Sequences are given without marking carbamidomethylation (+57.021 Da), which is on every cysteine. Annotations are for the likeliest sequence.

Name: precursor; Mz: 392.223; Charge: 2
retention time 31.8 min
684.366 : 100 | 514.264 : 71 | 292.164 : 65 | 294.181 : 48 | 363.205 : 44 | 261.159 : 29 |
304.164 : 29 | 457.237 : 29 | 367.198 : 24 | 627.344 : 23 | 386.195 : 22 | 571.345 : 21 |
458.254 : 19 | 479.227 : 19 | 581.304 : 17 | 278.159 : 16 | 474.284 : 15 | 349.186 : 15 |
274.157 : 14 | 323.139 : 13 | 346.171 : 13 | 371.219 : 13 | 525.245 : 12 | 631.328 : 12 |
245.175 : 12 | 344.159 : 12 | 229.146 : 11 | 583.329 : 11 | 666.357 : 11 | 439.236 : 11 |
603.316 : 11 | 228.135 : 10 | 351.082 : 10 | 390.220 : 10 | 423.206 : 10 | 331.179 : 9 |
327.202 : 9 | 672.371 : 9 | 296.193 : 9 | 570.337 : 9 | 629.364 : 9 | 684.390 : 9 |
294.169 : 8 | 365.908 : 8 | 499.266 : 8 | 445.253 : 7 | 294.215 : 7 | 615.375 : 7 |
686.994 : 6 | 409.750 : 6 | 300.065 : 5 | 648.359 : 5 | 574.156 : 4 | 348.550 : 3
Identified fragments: 294.18: y2 +KF; 457.24: y3 +Y; 514.26: y4 +G; 627.34: y5 +I; 684.37: y6 +G; 327.20: b4; 228.14: GIG internal; 349.19: GYK internal
Candidate sequences:
* VGIGYKF (prob. 0.99)
Mods: none
Formula: C39H58N8O9
Cleavages seen: 5 of 6
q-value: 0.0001
Observed mass: 782.431 Da
Residues the ladder does not order: K6-F7

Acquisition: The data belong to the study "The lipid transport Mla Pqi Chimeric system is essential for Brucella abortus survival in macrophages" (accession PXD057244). organism=Brucella abortus. The protease here was trypsin. Mass spectrometer: timsTOF Pro.